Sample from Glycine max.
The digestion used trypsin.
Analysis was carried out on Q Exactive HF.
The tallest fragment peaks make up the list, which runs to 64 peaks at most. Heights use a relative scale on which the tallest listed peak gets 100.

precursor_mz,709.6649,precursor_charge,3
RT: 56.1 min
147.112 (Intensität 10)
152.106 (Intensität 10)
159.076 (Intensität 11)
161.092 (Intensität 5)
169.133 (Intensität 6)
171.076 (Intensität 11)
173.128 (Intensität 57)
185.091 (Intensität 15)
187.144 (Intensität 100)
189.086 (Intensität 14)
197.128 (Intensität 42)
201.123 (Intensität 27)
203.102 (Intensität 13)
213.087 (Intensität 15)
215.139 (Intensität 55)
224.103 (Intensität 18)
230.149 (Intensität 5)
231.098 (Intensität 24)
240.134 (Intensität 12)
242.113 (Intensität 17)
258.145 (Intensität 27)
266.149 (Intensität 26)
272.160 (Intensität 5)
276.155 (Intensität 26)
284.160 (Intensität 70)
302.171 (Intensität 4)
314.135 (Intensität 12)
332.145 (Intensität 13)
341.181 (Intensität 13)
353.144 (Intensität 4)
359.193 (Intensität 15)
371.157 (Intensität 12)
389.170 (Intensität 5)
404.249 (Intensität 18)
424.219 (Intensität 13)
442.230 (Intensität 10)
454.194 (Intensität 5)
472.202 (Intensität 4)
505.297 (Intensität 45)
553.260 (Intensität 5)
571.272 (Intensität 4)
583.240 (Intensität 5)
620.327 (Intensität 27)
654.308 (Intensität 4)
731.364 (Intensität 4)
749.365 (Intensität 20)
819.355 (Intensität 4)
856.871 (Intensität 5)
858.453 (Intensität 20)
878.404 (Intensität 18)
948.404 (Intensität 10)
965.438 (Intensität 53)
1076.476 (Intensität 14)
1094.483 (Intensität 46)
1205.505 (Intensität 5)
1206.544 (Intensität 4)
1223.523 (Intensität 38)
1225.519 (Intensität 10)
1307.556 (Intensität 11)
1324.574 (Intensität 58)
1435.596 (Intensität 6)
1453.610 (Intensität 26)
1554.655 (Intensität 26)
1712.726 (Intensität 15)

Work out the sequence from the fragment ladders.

The neutral mass is 2125.973 Da for the 3+ precursor at m/z 709.6649.

y series from the C-terminal end, starting value H2O + H+ (19.018):
y1 147.112: +128.094 = K
y2 276.155: +129.043 = E
y3 404.249: +128.094 = K
y4 505.297: +101.048 = T
y5 620.327: +115.030 = D
y6 749.365: +129.038 = E
y7 878.404: +129.039 = E
y8 965.438: +87.034 = S
y9 1094.483: +129.045 = E
y10 1223.523: +129.040 = E
y11 1324.574: +101.051 = T
y12 1453.610: +129.036 = E
y13 1554.655: +101.045 = T
y15 1712.726: +158.071 = tentatively A + S, or G + T, order unknown
Subtract the last y ion from the whole peptide (MH+): 414.25 = a stretch that the mass alone does not identify

b ladder, starting at 1.007 for a proton, read from the N-terminus:
b2 215.139: +214.132 = tentatively L/I + T, order unknown
b3 302.171: +87.032 = S

Joining the ladders at b 302.171 and y 1712.726: 113.09 = L/I

Combined: <214.132>SL<158.071>TETEESEEDTKEK. These steps give only the mass of each gap. L is written for L/I.

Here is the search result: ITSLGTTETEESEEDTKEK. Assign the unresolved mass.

214.132 Da is IT, whose residues add up to 214.132.
158.071 Da is GT, whose residues add up to 158.069.
The peptide's calculated mass is 2125.975 Da.

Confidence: 99%
Fragment matches:
a2: 187.144
b3-H2O: 284.160
y11: 1324.574
int. SL-CO: 173.128
b2: 215.139
y8: 965.438
y9: 1094.483
y4: 505.297
b2-H2O: 197.128
y10: 1223.523
int. SL: 201.123
y2-H2O: 258.145
y5: 620.327
y13: 1554.655
y12: 1453.610
y2: 276.155
int. TE: 231.098
y6: 749.365
y7: 878.404
y3: 404.249
int. TKE: 359.193
y15: 1712.726
int. TT-H2O: 185.091
int. TE-H2O: 213.087
y9-H2O: 1076.476
int. TS: 189.086
int. TKE-H2O: 341.181
int. TTE: 332.145
int. TT: 203.102
int. TTE-H2O: 314.135
y11-NH3: 1307.556
int. GT: 159.076
int. TS-H2O: 171.076
y1: 147.112
y8-NH3: 948.404
y12-H2O: 1435.596
y15(2+): 856.871
int. LGT: 272.160
int. TK: 230.149
y10-H2O: 1205.505
int. TS-CO: 161.092
y14-H2O(2+): 819.355
b3: 302.171
y6-H2O: 731.364